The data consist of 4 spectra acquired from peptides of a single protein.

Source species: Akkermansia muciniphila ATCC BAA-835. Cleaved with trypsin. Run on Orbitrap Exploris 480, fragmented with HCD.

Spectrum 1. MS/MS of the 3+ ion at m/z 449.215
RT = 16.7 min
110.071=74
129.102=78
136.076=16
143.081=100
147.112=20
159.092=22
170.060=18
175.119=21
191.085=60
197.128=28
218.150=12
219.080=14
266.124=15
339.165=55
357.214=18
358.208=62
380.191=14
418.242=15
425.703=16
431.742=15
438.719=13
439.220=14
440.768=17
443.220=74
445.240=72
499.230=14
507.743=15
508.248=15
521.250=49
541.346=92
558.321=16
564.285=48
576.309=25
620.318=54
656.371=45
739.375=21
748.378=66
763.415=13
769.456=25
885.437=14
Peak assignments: y1 +R 175.119, y4 +GSV 418.242, y5 +C 521.250, y6 +V 620.318, y7 +Q 748.378, y8 +H 885.437, y8++ 443.220, y9++ +E 507.743, y10++ +L 564.285, b2 +SM 219.080, y9-NH3++ 499.230, a2 191.085, int. LEH 380.191, int. LEHQ 508.248, H immonium 110.071
Peptide: SMLEHQVCGSVR [90%]

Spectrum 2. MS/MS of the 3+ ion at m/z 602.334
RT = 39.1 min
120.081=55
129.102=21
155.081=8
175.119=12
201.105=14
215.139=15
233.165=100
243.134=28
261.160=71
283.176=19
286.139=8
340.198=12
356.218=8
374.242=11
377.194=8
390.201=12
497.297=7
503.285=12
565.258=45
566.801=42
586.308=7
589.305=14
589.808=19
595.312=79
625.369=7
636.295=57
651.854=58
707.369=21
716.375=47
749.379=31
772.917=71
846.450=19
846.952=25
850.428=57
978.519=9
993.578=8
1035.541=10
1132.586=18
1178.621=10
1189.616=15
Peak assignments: y1 +R 175.119, y3 +MA 377.194, y5 +GM 565.258, y6 +A 636.295, y7 +L 749.379, y8 +T 850.428, y9 +K 978.519, y10 +G 1035.541, y11 +P 1132.586, y11++ 566.801, y12 +G 1189.616, y12++ 595.312, y13++ +L 651.854, y14++ +E 716.375, y15++ +I 772.917, y16++ +F 846.450, b2 +LF 261.160, b3 +I 374.242, b4 +E 503.285, y12-H2O++ 586.308, y14-H2O++ 707.369, a2 233.165, int. GP 155.081, int. TL 215.139, int. IE 243.134, int. PGK 283.176, int. GPGK 340.198, int. IEL 356.218, int. FIE 390.201, F immonium 120.081, y16++ isotope 846.952
Peptide: LFIELGPGKTLAGMMAR [99%]

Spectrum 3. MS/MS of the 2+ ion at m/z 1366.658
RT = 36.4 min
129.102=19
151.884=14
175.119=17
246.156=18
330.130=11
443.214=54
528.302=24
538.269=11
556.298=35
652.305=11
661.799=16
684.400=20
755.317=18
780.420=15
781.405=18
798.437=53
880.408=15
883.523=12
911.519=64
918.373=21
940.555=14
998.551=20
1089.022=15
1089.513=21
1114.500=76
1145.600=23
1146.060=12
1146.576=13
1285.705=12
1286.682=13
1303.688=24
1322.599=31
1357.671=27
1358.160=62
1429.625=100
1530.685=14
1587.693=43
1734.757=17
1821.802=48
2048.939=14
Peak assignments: y1 +R 175.119, y2 +A 246.156, y4 +YE 538.269, y5 +N 652.305, y6 +C 755.317, y7 +Y 918.373, y9 +PV 1114.500, y12 +PSM 1429.625, y13 +T 1530.685, y14 +G 1587.693, y15 +F 1734.757, y16 +S 1821.802, y18 +NI 2048.939, y19++ +K 1089.022, b4 443.214, b5 +L 556.298, b6 +K 684.400, b7 +N 798.437, b8 +I 911.519, b9 +S 998.551, b12 +FGT 1303.688, b7-H2O 780.420, b7-NH3 781.405, b12-NH3 1286.682, b20-NH3++ 1089.513, a5 528.302, a8 883.523, precursor-H2O++ 1357.671, precursor-NH3++ 1358.160, int. AEE 330.130
Peptide: LAEELKNISFGTPSMPVYCNYEAR [99%]

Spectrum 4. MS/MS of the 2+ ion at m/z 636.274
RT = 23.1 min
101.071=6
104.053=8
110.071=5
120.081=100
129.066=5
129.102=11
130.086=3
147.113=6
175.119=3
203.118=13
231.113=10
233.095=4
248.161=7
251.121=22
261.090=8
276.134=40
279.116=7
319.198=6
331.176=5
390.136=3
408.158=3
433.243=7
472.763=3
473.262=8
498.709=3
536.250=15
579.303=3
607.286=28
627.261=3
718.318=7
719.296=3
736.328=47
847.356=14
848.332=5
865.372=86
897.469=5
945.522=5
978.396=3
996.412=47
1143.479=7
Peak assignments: y1 +K 147.113, y2 +T 248.161, y3 +A 319.198, y4 +N 433.243, y5 +C 536.250, y6 +A 607.286, y7 +E 736.328, y8 +E 865.372, y9 +M 996.412, y9++ 498.709, y10 +F 1143.479, b2 +GA 129.066, b3 +F 276.134, y1-H2O 129.102, y1-NH3 130.086, y7-H2O 718.318, y7-NH3 719.296, y8-H2O 847.356, y9-H2O 978.396, a2 101.071, int. ME-CO 233.095, int. FM-CO 251.121, int. ME 261.090, int. FM 279.116, int. MEE 390.136, int. FME 408.158, M immonium 104.053, F immonium 120.081
Peptide: GAFMEEACNATK [99%]

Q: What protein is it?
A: Malonyl CoA-acyl carrier protein transacylase (Amuc_1507, B2UL55).

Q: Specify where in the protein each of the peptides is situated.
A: GAFMEEACNATK (118-129), LAEELKNISFGTPSMPVYCNYEAR (208-231), SMLEHQVCGSVR (241-252), LFIELGPGKTLAGMMAR (267-283).

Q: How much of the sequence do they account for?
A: Residue count: 65 covered of 308 total (21%).